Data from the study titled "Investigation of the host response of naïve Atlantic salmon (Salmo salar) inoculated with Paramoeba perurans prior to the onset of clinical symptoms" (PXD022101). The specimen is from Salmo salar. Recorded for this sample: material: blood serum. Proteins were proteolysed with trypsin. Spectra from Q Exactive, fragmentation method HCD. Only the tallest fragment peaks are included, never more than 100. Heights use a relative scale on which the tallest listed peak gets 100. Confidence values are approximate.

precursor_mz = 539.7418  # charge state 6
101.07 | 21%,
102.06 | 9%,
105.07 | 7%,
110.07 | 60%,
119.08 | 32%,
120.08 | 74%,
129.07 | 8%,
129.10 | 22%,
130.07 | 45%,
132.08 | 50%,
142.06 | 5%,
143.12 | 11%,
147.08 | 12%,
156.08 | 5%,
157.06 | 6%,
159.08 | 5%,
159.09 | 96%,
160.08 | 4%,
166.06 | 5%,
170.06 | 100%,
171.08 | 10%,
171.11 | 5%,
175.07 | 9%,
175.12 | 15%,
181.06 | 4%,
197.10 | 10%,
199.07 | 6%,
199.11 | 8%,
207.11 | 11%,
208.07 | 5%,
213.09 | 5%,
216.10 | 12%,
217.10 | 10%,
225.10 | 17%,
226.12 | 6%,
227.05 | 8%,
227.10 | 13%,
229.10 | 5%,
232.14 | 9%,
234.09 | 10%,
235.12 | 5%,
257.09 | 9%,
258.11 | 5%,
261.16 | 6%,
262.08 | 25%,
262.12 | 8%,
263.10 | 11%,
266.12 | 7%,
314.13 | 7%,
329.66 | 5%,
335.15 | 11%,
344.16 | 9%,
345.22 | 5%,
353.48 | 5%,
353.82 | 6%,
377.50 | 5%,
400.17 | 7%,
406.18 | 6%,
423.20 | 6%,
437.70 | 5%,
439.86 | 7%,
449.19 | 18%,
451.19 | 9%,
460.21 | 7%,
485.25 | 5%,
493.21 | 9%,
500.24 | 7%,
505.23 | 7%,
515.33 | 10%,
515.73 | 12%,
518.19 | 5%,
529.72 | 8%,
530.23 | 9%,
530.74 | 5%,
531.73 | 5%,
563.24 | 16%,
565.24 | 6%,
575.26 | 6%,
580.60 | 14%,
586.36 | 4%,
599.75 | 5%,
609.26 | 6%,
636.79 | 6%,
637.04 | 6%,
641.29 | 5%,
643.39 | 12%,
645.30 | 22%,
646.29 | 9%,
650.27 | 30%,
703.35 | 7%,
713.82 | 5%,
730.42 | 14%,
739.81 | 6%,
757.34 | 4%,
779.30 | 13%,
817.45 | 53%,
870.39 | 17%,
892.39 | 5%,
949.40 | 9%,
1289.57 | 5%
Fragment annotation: 101.07 (immonium Q), 102.06 (immonium E), 110.07 (immonium H), 120.08 (immonium F), 159.09 (immonium W), 175.12 (y1), 225.10 (y3^2), 314.13 (internal PES), 335.15 (y2), 437.70 (y7-H2O^2), 449.19 (y3), 451.19 (internal PESH), 505.23 (y13^3), 529.72 (b9-NH3^2), 530.23 (b9-NH3^2 13C), 530.74 (y9-NH3^2), 563.24 (y4), 565.24 (b10-NH3^2), 580.60 (y15^3), 636.79 (y11-NH3^2), 645.30 (y11^2), 650.27 (y5), 713.82 (y12^2), 757.34 (y13^2), 779.30 (y6), 870.39 (y15^2), 892.39 (y7), 949.40 (y8), 1289.57 (y11)
Candidates: {"WSSQSPHQHASFNPESHPDKGLESNNC(+57.02)R": 0.90}
PTMs: carbamidomethylation on C27
Formula: C135H197N45O47S
Calculated monoisotopic mass: 3232.4129 Da
Backbone bonds with an ion: 12 of 27
Taxon: Salmo salar
Measured neutral mass: 3232.407 Da
Stretches of unproven order: W1-N13, P14-E15, P18-K20